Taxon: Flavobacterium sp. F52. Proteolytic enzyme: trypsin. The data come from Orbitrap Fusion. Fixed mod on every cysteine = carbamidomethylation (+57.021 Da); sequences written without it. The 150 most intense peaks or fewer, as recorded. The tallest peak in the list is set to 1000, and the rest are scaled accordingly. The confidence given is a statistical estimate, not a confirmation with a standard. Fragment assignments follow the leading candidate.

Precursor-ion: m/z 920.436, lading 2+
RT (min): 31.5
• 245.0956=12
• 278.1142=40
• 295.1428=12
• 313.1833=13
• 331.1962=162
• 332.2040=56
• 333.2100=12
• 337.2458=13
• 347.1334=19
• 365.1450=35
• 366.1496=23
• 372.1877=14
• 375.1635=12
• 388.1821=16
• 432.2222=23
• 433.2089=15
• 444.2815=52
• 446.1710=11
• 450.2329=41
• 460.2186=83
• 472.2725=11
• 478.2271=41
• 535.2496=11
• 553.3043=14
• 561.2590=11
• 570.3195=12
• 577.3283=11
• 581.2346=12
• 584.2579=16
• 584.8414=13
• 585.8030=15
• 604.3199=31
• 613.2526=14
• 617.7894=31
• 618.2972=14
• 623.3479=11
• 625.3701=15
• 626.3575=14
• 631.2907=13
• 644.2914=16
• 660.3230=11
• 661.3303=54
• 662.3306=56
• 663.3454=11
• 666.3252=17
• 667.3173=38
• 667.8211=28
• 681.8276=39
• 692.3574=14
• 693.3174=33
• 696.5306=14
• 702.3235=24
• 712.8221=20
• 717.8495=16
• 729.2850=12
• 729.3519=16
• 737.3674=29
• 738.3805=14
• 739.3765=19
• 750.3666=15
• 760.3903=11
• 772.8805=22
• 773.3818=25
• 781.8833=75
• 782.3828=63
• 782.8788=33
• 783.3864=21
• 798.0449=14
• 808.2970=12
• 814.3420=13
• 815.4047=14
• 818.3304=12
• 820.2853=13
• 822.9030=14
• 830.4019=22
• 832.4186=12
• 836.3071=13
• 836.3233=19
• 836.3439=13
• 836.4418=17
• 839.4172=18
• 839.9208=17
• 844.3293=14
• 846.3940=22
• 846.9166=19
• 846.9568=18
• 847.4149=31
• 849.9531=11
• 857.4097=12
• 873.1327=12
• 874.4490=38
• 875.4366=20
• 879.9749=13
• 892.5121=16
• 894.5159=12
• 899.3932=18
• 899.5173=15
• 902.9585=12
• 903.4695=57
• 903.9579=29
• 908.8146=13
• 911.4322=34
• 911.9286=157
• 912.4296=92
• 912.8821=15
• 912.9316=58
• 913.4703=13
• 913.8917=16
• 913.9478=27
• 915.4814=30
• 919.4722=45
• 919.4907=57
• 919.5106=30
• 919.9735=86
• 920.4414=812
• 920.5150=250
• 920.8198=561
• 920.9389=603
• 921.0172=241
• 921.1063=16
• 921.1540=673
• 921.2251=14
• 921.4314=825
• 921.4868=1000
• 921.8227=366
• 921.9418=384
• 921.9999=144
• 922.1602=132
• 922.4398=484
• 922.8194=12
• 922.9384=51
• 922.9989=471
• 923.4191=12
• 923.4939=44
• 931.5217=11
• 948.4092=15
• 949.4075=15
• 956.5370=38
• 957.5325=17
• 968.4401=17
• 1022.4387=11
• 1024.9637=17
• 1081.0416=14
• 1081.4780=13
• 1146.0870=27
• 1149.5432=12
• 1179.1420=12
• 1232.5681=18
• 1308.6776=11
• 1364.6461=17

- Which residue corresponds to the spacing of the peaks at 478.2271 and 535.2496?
  The distance between the peaks is 57.0225, which fits the residue mass of glycine (G), 57.0215.

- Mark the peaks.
  278.1142 [b2], 313.1833 [y3-18], 331.1962 [y3], 347.1334 [b3-18], 365.1450 [b3], 372.1877 [int NSLG], 444.2815 [y4], 450.2329 [a4], 460.2186 [b4-18], 478.2271 [b4], 535.2496 [b5], 604.3199 [y5], 661.3303 [y6], 681.8276 [y13^2], 693.3174 [b7], 729.3519 [y14-18^2], 738.3805 [y14^2], 760.3903 [y7], 772.8805 [y15-18^2], 773.3818 [y15-17^2], 781.8833 [y15^2], 782.3828 [y15^2 isotope], 782.8788 [y15^2 2nd isotope], 783.3864 [y15^2 3rd isotope], 830.4019 [y16-17^2], 836.3233 [b8-17], 857.4097 [y8-17], 874.4490 [y8], 911.4322 [p-18^2], 911.9286 [p-17^2], 912.4296 [p-17^2 isotope], 912.9316 [p-17^2 2nd isotope], 920.4414 [p^2], 920.9389 [p^2 isotope], 948.4092 [b9-18], 949.4075 [b9-17]

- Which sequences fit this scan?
  YNSLGGTCLNVGCIPSK
Confidence in the match: high, 99%